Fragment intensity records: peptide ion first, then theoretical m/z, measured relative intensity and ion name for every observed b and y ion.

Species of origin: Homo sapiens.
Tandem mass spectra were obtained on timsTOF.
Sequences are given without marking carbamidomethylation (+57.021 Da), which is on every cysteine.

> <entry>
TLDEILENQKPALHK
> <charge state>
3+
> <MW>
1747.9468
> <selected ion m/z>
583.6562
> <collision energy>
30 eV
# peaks
284.172 : 46 (y(2)+)
330.166 : 34 (b(3)+)
397.256 : 44 (y(3)+)
468.275 : 59 (y(8)++)
532.796 : 47 (y(9)++)
565.346 : 59 (y(5)+)
572.293 : 94 (b(5)+)
589.338 : 93 (y(10)++)
645.880 : 67 (y(11)++)
693.441 : 34 (y(6)+)
710.401 : 49 (y(12)++)
767.915 : 100 (y(13)++)
821.499 : 50 (y(7)+)
824.457 : 63 (y(14)++)
935.542 : 53 (y(8)+)
1064.585 : 25 (y(9)+)
1177.669 : 5 (y(10)+)
//

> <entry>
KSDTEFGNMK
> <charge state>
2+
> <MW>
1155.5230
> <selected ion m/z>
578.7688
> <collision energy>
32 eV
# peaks
331.161 : 100 (b(3)+)
449.218 : 74 (y(4)+)
561.251 : 100 (b(5)+)
708.320 : 31 (b(6)+)
725.329 : 93 (y(6)+)
826.376 : 39 (y(7)+)
941.403 : 95 (y(8)+)
1010.425 : 36 (b(9)+)
1028.435 : 64 (y(9)+)
//

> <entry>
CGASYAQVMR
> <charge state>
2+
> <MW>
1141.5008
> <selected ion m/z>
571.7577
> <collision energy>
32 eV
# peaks
289.096 : 36 (b(3)+)
376.129 : 59 (b(4)+)
405.228 : 49 (y(3)+)
533.286 : 30 (y(4)+)
604.324 : 100 (y(5)+)
767.387 : 45 (y(6)+)
854.419 : 72 (y(7)+)
925.456 : 58 (y(8)+)
982.477 : 54 (y(9)+)
//

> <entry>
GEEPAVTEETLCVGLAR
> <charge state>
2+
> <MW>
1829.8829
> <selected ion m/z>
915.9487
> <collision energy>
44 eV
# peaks
316.114 : 100 (b(3)+)
416.262 : 42 (y(4)+)
484.204 : 10 (b(5)+)
515.330 : 53 (y(5)+)
583.272 : 11 (b(6)+)
675.361 : 52 (y(6)+)
684.320 : 25 (b(7)+)
788.445 : 97 (y(7)+)
813.362 : 42 (b(8)+)
889.492 : 42 (y(8)+)
1018.535 : 8 (y(9)+)
1147.578 : 32 (y(10)+)
1156.537 : 67 (b(11)+)
1248.625 : 22 (y(11)+)
1316.568 : 53 (b(12)+)
1347.694 : 41 (y(12)+)
//

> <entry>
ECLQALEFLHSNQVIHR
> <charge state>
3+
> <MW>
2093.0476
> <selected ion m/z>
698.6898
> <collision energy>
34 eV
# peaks
290.081 : 43 (b(2)+)
312.178 : 42 (y(2)+)
403.165 : 30 (b(3)+)
425.262 : 32 (y(3)+)
495.765 : 52 (y(8)++)
524.330 : 25 (y(4)+)
531.223 : 68 (b(4)+)
552.307 : 70 (y(9)++)
602.260 : 41 (b(5)+)
625.841 : 52 (y(10)++)
652.389 : 55 (y(5)+)
690.363 : 38 (y(11)++)
715.344 : 34 (b(6)+)
746.905 : 82 (y(12)++)
766.432 : 29 (y(6)+)
782.423 : 100 (y(13)++)
846.452 : 99 (y(14)++)
853.464 : 37 (y(7)+)
902.995 : 75 (y(15)++)
983.010 : 25 (y(16)++)
990.523 : 23 (y(8)+)
991.455 : 24 (b(8)+)
1103.607 : 19 (y(9)+)
1250.675 : 36 (y(10)+)
//

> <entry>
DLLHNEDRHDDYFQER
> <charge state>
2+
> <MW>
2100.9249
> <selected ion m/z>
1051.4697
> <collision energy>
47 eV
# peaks
593.304 : 34 (b(5)+)
722.347 : 19 (b(6)+)
742.352 : 100 (y(5)+)
837.374 : 35 (b(7)+)
857.379 : 74 (y(6)+)
1109.465 : 55 (y(8)+)
1245.561 : 17 (b(10)+)
1509.635 : 36 (y(11)+)
//

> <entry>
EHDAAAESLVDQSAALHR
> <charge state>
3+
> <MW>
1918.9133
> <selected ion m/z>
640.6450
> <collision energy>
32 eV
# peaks
312.178 : 44 (y(2)+)
382.136 : 40 (b(3)+)
453.173 : 41 (b(4)+)
496.299 : 100 (y(4)+)
498.765 : 52 (y(9)++)
524.210 : 56 (b(5)+)
567.336 : 57 (y(5)+)
595.247 : 92 (b(6)+)
654.368 : 61 (y(6)+)
698.863 : 56 (y(13)++)
724.290 : 30 (b(7)+)
782.427 : 67 (y(7)+)
804.879 : 21 (b(16)++)
811.322 : 43 (b(8)+)
827.413 : 40 (y(16)++)
873.408 : 56 (b(17)++)
897.454 : 49 (y(8)+)
924.406 : 39 (b(9)+)
996.522 : 34 (y(9)+)
1023.474 : 30 (b(10)+)
//

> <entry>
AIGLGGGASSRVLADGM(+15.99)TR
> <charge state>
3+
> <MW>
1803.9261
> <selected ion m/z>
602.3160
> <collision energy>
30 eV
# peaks
390.189 : 63 (y(7)++)
423.202 : 74 (y(3)+)
597.336 : 61 (b(8)+)
604.806 : 42 (y(11)++)
697.346 : 37 (y(14)++)
725.857 : 46 (y(15)++)
779.372 : 100 (y(7)+)
810.910 : 48 (y(17)++)
//

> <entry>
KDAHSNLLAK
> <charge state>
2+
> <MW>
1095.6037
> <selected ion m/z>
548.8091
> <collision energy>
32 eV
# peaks
218.150 : 21 (y(2)+)
315.166 : 58 (b(3)+)
331.234 : 50 (y(3)+)
444.318 : 14 (y(4)+)
452.225 : 43 (b(4)+)
558.361 : 20 (y(5)+)
645.393 : 29 (y(6)+)
653.300 : 76 (b(6)+)
766.384 : 59 (b(7)+)
782.452 : 48 (y(7)+)
853.489 : 48 (y(8)+)
879.468 : 100 (b(8)+)
950.505 : 88 (b(9)+)
968.516 : 85 (y(9)+)
//

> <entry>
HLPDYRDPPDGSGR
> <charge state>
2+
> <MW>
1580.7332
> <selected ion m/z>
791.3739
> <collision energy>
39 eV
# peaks
463.230 : 78 (b(4)+)
685.326 : 27 (y(7)+)
897.421 : 100 (b(7)+)
1091.527 : 35 (b(9)+)
1206.554 : 41 (b(10)+)
1350.607 : 13 (b(12)+)
//

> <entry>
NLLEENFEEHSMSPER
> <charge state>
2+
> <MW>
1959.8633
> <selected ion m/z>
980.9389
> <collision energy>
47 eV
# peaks
341.218 : 57 (b(3)+)
401.214 : 83 (y(3)+)
488.246 : 78 (y(4)+)
599.304 : 25 (b(5)+)
706.319 : 34 (y(6)+)
713.346 : 23 (b(6)+)
843.378 : 71 (y(7)+)
972.420 : 100 (y(8)+)
1101.463 : 10 (y(9)+)
//

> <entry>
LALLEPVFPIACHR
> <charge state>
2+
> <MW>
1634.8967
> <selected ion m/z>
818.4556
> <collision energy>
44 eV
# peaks
298.213 : 73 (b(3)+)
411.297 : 30 (b(4)+)
472.209 : 25 (y(3)+)
540.339 : 15 (b(5)+)
543.246 : 29 (y(4)+)
637.392 : 29 (b(6)+)
656.330 : 31 (y(5)+)
736.460 : 19 (b(7)+)
753.382 : 35 (y(6)+)
883.529 : 24 (b(8)+)
900.451 : 31 (y(7)+)
999.519 : 4 (y(8)+)
1096.572 : 100 (y(9)+)
1225.615 : 15 (y(10)+)
//

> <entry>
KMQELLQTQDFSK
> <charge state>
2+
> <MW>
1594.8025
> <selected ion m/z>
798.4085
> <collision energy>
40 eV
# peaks
381.213 : 62 (y(3)+)
388.201 : 74 (b(3)+)
496.240 : 50 (y(4)+)
517.244 : 73 (b(4)+)
624.299 : 72 (y(5)+)
630.328 : 32 (b(5)+)
725.346 : 100 (y(6)+)
743.412 : 62 (b(6)+)
853.405 : 38 (y(7)+)
871.471 : 59 (b(7)+)
966.489 : 66 (y(8)+)
972.518 : 40 (b(8)+)
1079.573 : 42 (y(9)+)
1208.616 : 21 (y(10)+)
1215.604 : 46 (b(10)+)
1336.674 : 47 (y(11)+)
1362.672 : 40 (b(11)+)
//